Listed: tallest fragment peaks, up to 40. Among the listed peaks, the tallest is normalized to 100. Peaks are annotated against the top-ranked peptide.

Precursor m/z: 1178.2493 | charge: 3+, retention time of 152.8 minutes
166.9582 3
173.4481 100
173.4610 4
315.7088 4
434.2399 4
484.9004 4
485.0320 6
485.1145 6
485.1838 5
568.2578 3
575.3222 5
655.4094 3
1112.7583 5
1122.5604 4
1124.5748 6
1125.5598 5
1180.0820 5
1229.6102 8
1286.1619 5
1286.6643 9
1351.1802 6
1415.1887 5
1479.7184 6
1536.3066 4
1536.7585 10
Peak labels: {"1122.5604": "y21++", "1180.0820": "y22++", "1229.6102": "y23++", "1286.1619": "y24++", "1415.1887": "y26++", "1479.7184": "y27++", "575.3222": "b6", "1286.6643": "y24++ 13C"}
Peptide call: GYAGLLEEEIVDMESTSVSDTINKGGTILYTAR, probability 60% or other, probability 40%
Observed mass: 3531.726 Da

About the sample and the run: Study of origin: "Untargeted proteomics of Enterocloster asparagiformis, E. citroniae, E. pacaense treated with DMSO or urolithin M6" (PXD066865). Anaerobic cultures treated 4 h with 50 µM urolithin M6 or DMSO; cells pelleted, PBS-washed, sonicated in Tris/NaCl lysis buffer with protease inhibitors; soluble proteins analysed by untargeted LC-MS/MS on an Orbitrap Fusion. Experimental condition: material: cell lysate; treatment: vehicle (DMSO); time: 4 h. Protease: trypsin. The instrument was Orbitrap Fusion.